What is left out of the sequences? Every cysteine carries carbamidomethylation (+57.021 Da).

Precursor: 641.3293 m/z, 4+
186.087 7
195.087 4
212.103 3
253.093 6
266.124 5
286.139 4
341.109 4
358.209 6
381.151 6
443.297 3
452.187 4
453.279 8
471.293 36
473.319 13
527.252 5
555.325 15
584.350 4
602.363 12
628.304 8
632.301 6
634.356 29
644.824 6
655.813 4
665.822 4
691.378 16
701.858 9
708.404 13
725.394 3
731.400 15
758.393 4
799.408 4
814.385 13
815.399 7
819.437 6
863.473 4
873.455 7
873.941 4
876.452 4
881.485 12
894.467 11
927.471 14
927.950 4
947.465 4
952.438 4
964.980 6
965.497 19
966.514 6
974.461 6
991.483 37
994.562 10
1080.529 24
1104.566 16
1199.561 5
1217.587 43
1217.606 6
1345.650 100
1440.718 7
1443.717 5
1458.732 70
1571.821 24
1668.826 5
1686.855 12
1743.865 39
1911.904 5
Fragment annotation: 473.319 (y4), 602.363 (y5), 731.400 (y6), 894.467 (y7), 965.497 (y8), 1080.529 (y9), 1217.587 (y10), 644.824 (y11^2), 1345.650 (y12), 1458.732 (y13), 1571.821 (y14), 1686.855 (y15), 1743.865 (y16), 964.980 (y18^2), 1217.606 (y23^2), 358.209 (b4), 471.293 (b5), 634.356 (b6), 691.378 (b7), 819.437 (b8), 876.452 (b9), 991.483 (b10), 1104.566 (b11), 799.408 (b16^2), 1668.826 (b17), 584.350 (y5-18), 1440.718 (y13-18), 927.471 (y17-18^2), 927.950 (y17-17^2), 1911.904 (y18-17), 453.279 (b5-18), 974.461 (b10-17), 443.297 (a5), 186.087 (int GQ), 253.093 (int HD), 266.124 (int GAH), 286.139 (int GDL), 381.151 (int GAHD)
Peptide matches:
  KGTALYGQGDLLGAHDAYEEGLRK 0.99
PTMs: none
Molecular formula: C112H176N32O37
Precursor error: +0.3 ppm
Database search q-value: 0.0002
From protein: STI1 domain-containing protein (BJF96_g9530, A0A2J8DBF0)
Position in protein: 78-101

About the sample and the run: Sample from Verticillium dahliae JR2. Sample conditions: strain: JR2; material: mycelium; medium: simulated xylem medium; time: 2 days; extract: GFP pull-down eluate. For digestion, trypsin was used. Instrument | Q Exactive HF. The software merged each recognised isotope cluster into one peak at charge 1.